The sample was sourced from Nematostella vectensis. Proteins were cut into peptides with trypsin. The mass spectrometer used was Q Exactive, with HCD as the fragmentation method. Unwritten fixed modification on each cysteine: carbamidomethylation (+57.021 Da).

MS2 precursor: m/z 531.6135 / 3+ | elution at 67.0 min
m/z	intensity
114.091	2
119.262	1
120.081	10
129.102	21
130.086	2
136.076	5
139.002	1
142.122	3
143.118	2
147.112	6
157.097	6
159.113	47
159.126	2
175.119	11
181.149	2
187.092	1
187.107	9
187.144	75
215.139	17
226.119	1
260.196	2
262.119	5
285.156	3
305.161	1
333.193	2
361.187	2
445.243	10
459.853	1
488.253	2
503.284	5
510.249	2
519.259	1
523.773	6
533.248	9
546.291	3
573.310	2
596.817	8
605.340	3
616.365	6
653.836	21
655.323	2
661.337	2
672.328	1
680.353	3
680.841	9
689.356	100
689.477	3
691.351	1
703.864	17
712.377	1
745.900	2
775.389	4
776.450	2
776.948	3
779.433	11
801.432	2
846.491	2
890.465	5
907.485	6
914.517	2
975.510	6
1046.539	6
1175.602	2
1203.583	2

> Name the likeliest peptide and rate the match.
  SVGGFVASLNKPCTR: 99%

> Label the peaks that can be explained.
120.081 is F immonium, 159.113 is a2, 175.119 is y1, 187.107 is b2, 226.119 is b3-H2O, 262.119 is int GGF, 361.187 is int VGGF, 488.253 is y8 2+, 523.773 is y9 2+, 533.248 is y4, 573.310 is y10 2+, 661.337 is y5, 703.864 is y13 2+, 775.389 is y6, 975.510 is y8, 1046.539 is y9